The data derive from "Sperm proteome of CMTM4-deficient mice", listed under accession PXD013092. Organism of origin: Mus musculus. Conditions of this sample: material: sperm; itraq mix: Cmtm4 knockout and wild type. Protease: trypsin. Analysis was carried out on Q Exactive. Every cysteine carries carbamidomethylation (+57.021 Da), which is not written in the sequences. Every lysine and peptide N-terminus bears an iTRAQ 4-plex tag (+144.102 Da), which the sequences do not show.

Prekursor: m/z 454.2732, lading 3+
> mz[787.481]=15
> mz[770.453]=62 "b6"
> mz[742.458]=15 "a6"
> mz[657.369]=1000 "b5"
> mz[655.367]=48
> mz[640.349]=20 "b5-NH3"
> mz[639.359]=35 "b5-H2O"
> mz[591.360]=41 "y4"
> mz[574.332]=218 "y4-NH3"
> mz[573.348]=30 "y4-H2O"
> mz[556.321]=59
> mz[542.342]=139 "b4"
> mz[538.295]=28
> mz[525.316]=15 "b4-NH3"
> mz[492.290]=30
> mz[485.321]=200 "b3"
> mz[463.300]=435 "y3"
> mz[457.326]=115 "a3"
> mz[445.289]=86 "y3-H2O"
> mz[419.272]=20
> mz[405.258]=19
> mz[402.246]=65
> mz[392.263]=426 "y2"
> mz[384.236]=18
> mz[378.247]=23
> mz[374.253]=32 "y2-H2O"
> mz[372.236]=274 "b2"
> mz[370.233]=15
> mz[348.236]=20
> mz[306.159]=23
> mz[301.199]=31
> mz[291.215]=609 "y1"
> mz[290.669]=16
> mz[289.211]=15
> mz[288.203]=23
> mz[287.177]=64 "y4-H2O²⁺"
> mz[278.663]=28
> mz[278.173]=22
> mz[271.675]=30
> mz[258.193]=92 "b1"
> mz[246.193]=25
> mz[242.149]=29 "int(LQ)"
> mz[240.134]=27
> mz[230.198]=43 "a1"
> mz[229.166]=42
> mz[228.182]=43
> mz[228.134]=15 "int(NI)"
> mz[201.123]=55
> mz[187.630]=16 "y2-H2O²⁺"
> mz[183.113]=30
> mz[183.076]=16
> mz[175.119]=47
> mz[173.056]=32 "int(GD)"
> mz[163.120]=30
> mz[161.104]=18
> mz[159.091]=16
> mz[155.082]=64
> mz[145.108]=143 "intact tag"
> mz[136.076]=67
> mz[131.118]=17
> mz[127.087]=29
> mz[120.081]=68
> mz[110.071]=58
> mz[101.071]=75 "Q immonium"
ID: LNIGDLQATK (confidence 0.99)
PTMs: only the fixed ones | Theoretical neutral mass: 1359.7965 Da | Precursor error: +0.9 ppm | Share of listed intensity explained: 78% | Cleavages seen: 9 of 9 | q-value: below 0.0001 | Taxon: Mus musculus | Residues the ladder does not order: none